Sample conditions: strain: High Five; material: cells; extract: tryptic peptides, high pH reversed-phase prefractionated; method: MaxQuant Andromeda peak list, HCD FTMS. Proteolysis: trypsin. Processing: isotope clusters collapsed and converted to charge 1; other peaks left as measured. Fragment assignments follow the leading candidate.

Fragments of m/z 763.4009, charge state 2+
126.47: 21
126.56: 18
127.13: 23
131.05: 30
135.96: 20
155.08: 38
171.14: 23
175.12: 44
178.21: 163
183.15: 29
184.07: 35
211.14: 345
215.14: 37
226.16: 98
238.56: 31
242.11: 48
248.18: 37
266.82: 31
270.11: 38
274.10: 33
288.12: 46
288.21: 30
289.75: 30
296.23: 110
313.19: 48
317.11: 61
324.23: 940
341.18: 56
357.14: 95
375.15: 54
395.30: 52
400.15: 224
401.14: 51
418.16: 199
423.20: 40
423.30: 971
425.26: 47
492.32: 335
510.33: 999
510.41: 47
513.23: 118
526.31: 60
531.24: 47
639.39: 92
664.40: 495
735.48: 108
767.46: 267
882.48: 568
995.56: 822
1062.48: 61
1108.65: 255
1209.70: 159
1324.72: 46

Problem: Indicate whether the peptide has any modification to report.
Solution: Yes, the peptide has carbamylation on the N-terminus.

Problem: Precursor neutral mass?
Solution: 1524.787 Da, i.e. (m/z − 1.00728) × 2.

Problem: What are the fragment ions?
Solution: 995.56 [y8]; 882.48 [y7]; 767.46 [y6]; 1108.65 [y9]; 400.15 [b4-18]; 418.16 [b4]; 1209.70 [y10]; 513.23 [b5-18]; 639.39 [y5]; 317.11 [b3]; 526.31 [y4]; 425.26 [y3]; 531.24 [b5]; 288.12 [int. ADT]; 1324.72 [y11]; 175.12 [y1]; 270.11 [int. ADT-18]; 184.07 [b2-18]; 288.21 [y2]; 131.05 [b1]

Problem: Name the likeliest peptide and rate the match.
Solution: [+43.0058]-SADTLLDQLTHLR
How sure: probable, 85%

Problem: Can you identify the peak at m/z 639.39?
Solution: The peak at m/z 639.39 is the ion y5, which here means the last 5 residues (LTHLR), charge 1+.

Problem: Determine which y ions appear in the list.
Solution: y1, y2, y3, y4, y5, y6, y7, y8, y9, y10 and y11.

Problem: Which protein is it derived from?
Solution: SFRICE_005175 (SFRICE_005175, A0A2H1WQT2, Spodoptera frugiperda), residues 541 to 553; the same sequence is also encoded elsewhere (other genes: 2).